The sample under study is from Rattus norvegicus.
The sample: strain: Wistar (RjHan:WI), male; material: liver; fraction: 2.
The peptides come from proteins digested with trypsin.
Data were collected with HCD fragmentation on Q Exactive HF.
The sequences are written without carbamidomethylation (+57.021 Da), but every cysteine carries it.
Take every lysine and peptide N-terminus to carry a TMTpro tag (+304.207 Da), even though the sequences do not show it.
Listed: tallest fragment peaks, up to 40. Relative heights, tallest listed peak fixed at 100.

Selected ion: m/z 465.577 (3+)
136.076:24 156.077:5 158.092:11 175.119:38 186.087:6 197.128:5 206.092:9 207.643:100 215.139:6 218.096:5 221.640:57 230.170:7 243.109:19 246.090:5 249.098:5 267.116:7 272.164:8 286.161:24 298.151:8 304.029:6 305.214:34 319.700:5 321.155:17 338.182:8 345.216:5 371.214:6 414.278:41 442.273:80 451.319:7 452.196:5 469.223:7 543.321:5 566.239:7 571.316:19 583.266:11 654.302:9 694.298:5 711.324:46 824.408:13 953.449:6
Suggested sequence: HELGANMYR
Match probability: 0.99
Competing matches: none
Modified residues: only the fixed ones; Elemental formula: C54[13C]7H96N16[15N]2O17S; Calculated mass: 1393.7097 Da; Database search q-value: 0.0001; Residues the ladder does not order: none
Interpreted peaks:
136.076 24 Y immonium
156.077 5 ?
158.092 11 y1-NH3
175.119 38 y1
186.087 6 int. AN
197.128 5 ?
206.092 9 ?
207.643 100 ?
215.139 6 ?
218.096 5 int. NM-CO
221.640 57 b1++
230.170 7 ?
243.109 19 int. GAN
246.090 5 int. NM
249.098 5 ?
267.116 7 ?
272.164 8 ?
286.161 24 b2++
298.151 8 ?
304.029 6 ?
305.214 34 intact tag
319.700 5 ?
321.155 17 y2-NH3
338.182 8 y2
345.216 5 ?
371.214 6 b4++
414.278 41 a1
442.273 80 b1
451.319 7 ?
452.196 5 y3-NH3
469.223 7 y3
543.321 5 a2
566.239 7 y4-NH3
571.316 19 b2
583.266 11 y4
654.302 9 y5
694.298 5 y6-NH3
711.324 46 y6
824.408 13 y7
953.449 6 y8